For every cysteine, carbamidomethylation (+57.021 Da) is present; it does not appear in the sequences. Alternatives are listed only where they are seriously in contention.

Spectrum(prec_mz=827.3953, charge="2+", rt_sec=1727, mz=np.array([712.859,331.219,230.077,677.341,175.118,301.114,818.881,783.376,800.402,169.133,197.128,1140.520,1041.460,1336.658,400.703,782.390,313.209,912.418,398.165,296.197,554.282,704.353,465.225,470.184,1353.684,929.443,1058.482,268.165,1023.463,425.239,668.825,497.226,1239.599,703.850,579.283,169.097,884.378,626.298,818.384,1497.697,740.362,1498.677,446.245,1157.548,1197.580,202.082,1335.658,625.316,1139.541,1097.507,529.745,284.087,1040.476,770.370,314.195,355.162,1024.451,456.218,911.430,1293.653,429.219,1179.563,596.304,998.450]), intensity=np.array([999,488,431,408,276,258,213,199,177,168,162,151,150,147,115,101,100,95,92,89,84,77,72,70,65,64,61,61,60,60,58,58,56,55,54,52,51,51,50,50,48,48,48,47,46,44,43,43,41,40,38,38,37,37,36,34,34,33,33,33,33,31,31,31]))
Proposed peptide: NDAPVVEEPQEDRR (0.99)
Modified residues: none
Calculated mass: 1652.7754 Da
Error: +0.4 ppm
Cleavages seen: 11 of 13
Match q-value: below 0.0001
From protein: Small ribosomal subunit protein uS3 (rpsC, Q1LI43)
Protein's organism: Cupriavidus metallidurans
Neutral mass: 1652.776 Da
Order not fixed by the main ion series: P9-E11
Matched peaks:
* 175.118 = y1 +R
* 331.219 = y2 +R
* 446.245 = y3 +D
* 800.402 = y6 +PQE
* 929.443 = y7 +E
* 465.225 = y7++
* 1058.482 = y8 +E
* 529.745 = y8++
* 1157.548 = y9 +V
* 579.283 = y9++
* 1353.684 = y11 +PV
* 677.341 = y11++
* 712.859 = y12++ +A
* 770.370 = y13++ +D
* 230.077 = b2 +ND
* 301.114 = b3 +A
* 398.165 = b4 +P
* 596.304 = b6 +VV
* 313.209 = y2-H2O
* 314.195 = y2-NH3
* 429.219 = y3-NH3
* 782.390 = y6-H2O
* 783.376 = y6-NH3
* 911.430 = y7-H2O
* 912.418 = y7-NH3
* 456.218 = y7-H2O++
* 1040.476 = y8-H2O
* 1041.460 = y8-NH3
* 1139.541 = y9-H2O
* 1140.520 = y9-NH3
* 1239.599 = y10-NH3
* 1335.658 = y11-H2O
* 1336.658 = y11-NH3
* 668.825 = y11-NH3++
* 703.850 = y12-H2O++
* 704.353 = y12-NH3++
* 284.087 = b3-NH3
* 202.082 = a2
* 818.384 = p-H2O++
* 818.881 = p-NH3++
* 169.097 = int AP
* 169.133 = int PV-CO
* 197.128 = int PV
* 268.165 = int APV
* 296.197 = int PVV
* 355.162 = int EPQ
* 425.239 = int PVVE
* 470.184 = int PQED
* 554.282 = int PVVEE

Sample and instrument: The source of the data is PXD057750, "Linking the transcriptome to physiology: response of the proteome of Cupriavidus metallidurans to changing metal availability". Organism: Cupriavidus metallidurans CH34. Protein cleavage by trypsin. These are HCD spectra acquired on Orbitrap Exploris 480.